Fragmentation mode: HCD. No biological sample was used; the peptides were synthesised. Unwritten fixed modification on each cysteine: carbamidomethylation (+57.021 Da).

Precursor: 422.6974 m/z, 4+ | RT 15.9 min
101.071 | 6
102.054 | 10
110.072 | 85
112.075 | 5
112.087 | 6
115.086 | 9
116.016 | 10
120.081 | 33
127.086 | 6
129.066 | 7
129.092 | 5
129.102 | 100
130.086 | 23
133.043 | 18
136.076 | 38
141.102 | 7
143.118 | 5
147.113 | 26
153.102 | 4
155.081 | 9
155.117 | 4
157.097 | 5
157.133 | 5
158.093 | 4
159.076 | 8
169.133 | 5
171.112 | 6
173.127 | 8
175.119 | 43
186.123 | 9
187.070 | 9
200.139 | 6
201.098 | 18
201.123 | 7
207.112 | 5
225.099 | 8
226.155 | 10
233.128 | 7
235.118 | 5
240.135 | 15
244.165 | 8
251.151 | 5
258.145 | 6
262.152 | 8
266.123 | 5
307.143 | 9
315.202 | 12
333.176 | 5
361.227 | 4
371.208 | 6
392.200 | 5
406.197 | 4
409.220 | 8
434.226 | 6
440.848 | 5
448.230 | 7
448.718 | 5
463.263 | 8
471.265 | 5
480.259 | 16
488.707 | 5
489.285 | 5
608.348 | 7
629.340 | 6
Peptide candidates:
1. KPYGCGECQKAFSR (0.99)
Chemical formula: C71H110N22O22S2
Theoretical neutral mass: 1686.7606 Da
Precursor mass error: -0.1 ppm
Bond coverage: 7 of 13
Precursor neutral mass: 1686.760 Da
Residues whose order the peaks leave open: K1-P2, Y3-E7, C8-Q9
Interpreted peaks: 101.07 (imm Q) | 102.05 (imm E) | 112.09 (imm R-NH3) | 120.08 (imm F) | 133.04 (imm C(cam)) | 136.08 (imm Y) | 158.09 (y1-NH3) | 175.12 (y1) | 226.16 (b2) | 262.15 (y2) | 361.23 (a3) | 371.21 (b3-H2O) | 409.22 (y3) | 448.72 (y7^2+) | 480.26 (y4) | 608.35 (y5)